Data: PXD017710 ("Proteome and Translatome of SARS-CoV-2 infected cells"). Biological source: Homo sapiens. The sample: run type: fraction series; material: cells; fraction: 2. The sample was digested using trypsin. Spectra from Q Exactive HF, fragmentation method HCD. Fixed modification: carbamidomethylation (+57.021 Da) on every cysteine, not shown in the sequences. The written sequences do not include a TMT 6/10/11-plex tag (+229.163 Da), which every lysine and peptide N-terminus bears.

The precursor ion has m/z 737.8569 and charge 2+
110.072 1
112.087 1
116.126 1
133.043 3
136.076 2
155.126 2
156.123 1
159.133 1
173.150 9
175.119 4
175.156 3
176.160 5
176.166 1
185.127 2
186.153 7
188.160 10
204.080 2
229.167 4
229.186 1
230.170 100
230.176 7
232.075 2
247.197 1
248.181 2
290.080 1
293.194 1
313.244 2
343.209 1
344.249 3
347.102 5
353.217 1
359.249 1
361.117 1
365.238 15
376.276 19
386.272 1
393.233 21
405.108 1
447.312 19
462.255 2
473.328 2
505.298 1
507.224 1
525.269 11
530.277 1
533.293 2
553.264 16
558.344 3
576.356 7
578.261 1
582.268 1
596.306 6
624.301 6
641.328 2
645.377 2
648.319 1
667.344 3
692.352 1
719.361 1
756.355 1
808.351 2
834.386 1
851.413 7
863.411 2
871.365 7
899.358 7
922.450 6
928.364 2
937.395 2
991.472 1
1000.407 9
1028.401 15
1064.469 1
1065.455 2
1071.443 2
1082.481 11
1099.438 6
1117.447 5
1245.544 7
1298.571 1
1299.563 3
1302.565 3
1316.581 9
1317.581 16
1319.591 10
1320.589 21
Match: YCADCEAK (prob. 99%)
Monoisotopic mass: 1473.6998 Da
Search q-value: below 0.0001
From protein: Stromal membrane-associated protein 1 (SMAP1, Q8IYB5)
Residues: 32-39
Protein's organism: Homo sapiens
Assignments:
* 133.04 = immonium C(cam)
* 136.08 = immonium Y
* 230.17 = whole tag
* 347.10 = internal CAD
* 359.25 = y1-NH3
* 361.12 = internal CEA
* 365.24 = a1
* 376.28 = y1
* 393.23 = b1
* 405.11 = internal DCE
* 447.31 = y2
* 525.27 = a2
* 553.26 = b2
* 558.34 = y3-H2O
* 576.36 = y3
* 596.31 = a3
* 624.30 = b3
* 719.36 = y4-NH3
* 834.39 = y5-NH3
* 851.41 = y5
* 871.37 = a5
* 899.36 = b5
* 922.45 = y6
* 1000.41 = a6
* 1028.40 = b6
* 1064.47 = y7-H2O
* 1065.46 = y7-NH3
* 1071.44 = a7
* 1082.48 = y7
* 1099.44 = b7